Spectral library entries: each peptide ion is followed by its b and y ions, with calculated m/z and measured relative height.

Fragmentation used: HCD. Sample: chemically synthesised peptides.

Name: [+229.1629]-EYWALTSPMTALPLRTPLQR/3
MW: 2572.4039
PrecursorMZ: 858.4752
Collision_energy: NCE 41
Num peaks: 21
175.119 60 y1
303.178 3 y2
359.213 87 b1
490.804 6 y8^2
513.314 25 y4
522.276 53 b2
547.346 3 y9^2
614.362 14 y5
708.355 56 b3
747.435 16 y13^2
779.393 100 b4
790.951 7 y14^2
841.475 11 y15^2
892.477 37 b5
898.017 11 y16^2
933.535 12 y17^2
980.600 6 y8
993.524 16 b6
1026.575 4 y18^2
1080.556 12 b7
1108.106 7 y19^2

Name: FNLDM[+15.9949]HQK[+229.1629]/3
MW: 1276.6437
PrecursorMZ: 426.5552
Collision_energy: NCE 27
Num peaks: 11
252.671 1 y2^2
262.119 36 b2
321.200 20 y3^2
375.203 2 b3
376.276 29 y1
394.718 41 y4^2
452.231 42 y5^2
504.334 22 y2
508.773 100 y6^2
565.795 81 y7^2
641.393 8 y3

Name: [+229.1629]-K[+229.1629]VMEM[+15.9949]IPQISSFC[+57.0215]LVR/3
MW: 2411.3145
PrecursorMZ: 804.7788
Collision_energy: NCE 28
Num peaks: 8
473.793 12 b4^2
547.311 50 b5^2
603.853 100 b6^2
716.409 12 b8^2
772.951 12 b9^2
868.435 19 y7
981.519 12 y8
1206.630 38 y10

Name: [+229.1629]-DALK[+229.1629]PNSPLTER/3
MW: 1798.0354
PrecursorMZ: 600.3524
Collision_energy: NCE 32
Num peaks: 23
175.119 68 y1
304.162 4 y2
345.197 24 b1
405.209 2 y3
416.234 10 b2
443.792 100 b4^2
457.241 2 y8^2
492.318 2 b5^2
529.318 10 b3
549.340 23 b6^2
592.856 47 b7^2
615.346 12 y5
635.869 16 y9^2
641.382 4 b8^2
692.411 11 y10^2
697.924 37 b9^2
702.378 8 y6
727.930 45 y11^2
748.448 20 b10^2
812.969 52 b11^2
816.421 3 y7
886.576 4 b4
913.474 41 y8

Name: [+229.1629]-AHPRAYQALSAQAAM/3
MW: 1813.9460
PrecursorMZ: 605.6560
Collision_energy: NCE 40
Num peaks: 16
150.058 54 y1
221.095 20 y2
301.207 14 b1
346.214 5 b4^2
438.266 15 b2
463.264 9 b6^2
527.293 50 b7^2
562.812 100 b8^2
619.354 58 b9^2
662.870 78 b10^2
698.388 33 b11^2
762.418 34 b12^2
797.936 4 b13^2
1053.579 3 b7
1124.616 4 b8
1395.769 3 b11

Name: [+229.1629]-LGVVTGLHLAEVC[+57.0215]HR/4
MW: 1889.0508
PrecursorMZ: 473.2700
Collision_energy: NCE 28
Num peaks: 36
156.593 1 y2^2
175.119 6 y1
236.608 3 y3^2
286.142 6 y4^2
312.178 7 y2
341.171 7 y8^3
343.254 3 b1
350.663 1 y5^2
378.866 2 y9^3
386.182 2 y6^2
397.873 3 y10^3
400.276 33 b2
431.556 15 y11^3
442.724 5 y7^2
464.579 4 y12^3
472.209 16 y3
499.344 100 b3
503.816 6 b8^2
511.253 31 y8^2
560.358 4 b9^2
567.795 4 y9^2
571.277 7 y4
595.877 8 b10^2
596.306 28 y10^2
598.413 24 b4
646.830 83 y11^2
660.398 18 b11^2
696.364 13 y12^2
699.460 2 b5
700.320 8 y5
709.932 2 b12^2
756.482 5 b6
771.357 21 y6
869.566 4 b7
884.441 15 y7
1021.500 2 y8

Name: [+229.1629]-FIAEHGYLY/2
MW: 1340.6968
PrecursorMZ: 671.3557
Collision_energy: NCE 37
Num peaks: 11
182.081 2 y1
295.165 4 y2
377.239 8 b1
414.234 67 b5^2
442.745 71 b6^2
490.323 13 b2
524.277 6 b7^2
561.360 23 b3
690.402 100 b4
827.461 5 b5
884.483 7 b6

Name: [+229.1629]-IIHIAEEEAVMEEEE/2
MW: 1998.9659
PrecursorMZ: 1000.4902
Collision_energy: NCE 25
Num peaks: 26
148.060 6 y1
277.103 5 y2
343.254 3 b1
406.146 5 y3
456.338 4 b2
518.305 4 b7^2
535.188 5 y4
582.827 21 b8^2
593.397 5 b3
618.345 100 b9^2
666.229 15 y5
667.880 69 b10^2
706.481 9 b4
733.400 17 b11^2
765.297 3 y6
777.518 6 b5
797.921 27 b12^2
836.334 2 y7
862.442 27 b13^2
906.561 7 b6
926.964 17 b14^2
1035.604 4 b7
1164.646 8 b8
1235.683 10 b9
1334.752 16 b10
1465.792 4 b11

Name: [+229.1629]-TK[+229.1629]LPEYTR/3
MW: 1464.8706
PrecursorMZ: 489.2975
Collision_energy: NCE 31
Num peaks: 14
175.119 49 y1
276.167 2 y2
331.218 4 b1
333.166 2 y5^2
344.742 22 b2^2
401.284 53 b3^2
439.230 30 y3
449.810 2 b4^2
514.331 100 b5^2
595.863 50 b6^2
646.387 45 b7^2
665.325 32 y5
778.409 7 y6
801.560 3 b3

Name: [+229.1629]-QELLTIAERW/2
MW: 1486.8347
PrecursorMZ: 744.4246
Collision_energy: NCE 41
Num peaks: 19
205.097 18 y1
358.229 52 b1
361.198 40 y2
487.271 98 b2
490.241 5 y3
501.293 8 y8^2
561.278 11 y4
600.355 100 b3
642.380 16 b9^2
674.362 13 y5
713.440 94 b4
775.410 22 y6
814.487 98 b5
888.494 19 y7
927.571 19 b6
998.608 20 b7
1001.578 27 y8
1127.651 18 b8
1130.620 29 y9

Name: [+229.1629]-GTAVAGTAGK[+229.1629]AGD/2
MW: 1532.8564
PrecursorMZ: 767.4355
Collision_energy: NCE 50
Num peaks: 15
287.192 41 b1
388.239 85 b2
459.276 100 b3
558.345 40 b4
619.361 4 y4
629.382 17 b5
676.383 6 y5
686.403 13 b6
747.420 3 y6
787.451 7 b7
848.468 1 y7
858.488 3 b8
905.489 2 y8
915.510 2 b9
976.526 2 y9

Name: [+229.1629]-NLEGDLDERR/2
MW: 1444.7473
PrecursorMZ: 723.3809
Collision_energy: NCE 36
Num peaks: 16
175.119 100 y1
331.220 13 y2
344.213 22 b1
457.297 14 b2
460.263 25 y3
575.290 1 y4
586.340 21 b3
636.325 20 b9^2
688.374 10 y5
758.388 50 b5
860.422 4 y7
871.472 7 b6
986.499 47 b7
1102.549 1 y9
1115.542 13 b8
1271.643 24 b9

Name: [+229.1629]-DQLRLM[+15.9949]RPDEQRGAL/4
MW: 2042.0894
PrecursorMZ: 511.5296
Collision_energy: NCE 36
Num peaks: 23
132.102 30 y1
203.139 7 y2
345.197 100 b1
371.724 26 b4^2
386.892 14 b7^3
416.262 7 y4
428.266 7 b5^2
443.225 14 y8^2
457.585 51 b9^3
473.256 53 b2
500.599 9 b10^3
501.784 9 b6^2
521.275 11 y9^2
543.286 6 b11^3
544.320 33 y5
566.974 29 y14^3
586.340 13 b3
594.793 10 y10^2
628.361 4 b8^2
651.335 14 y11^2
673.363 57 y6
788.390 6 y7
885.442 16 y8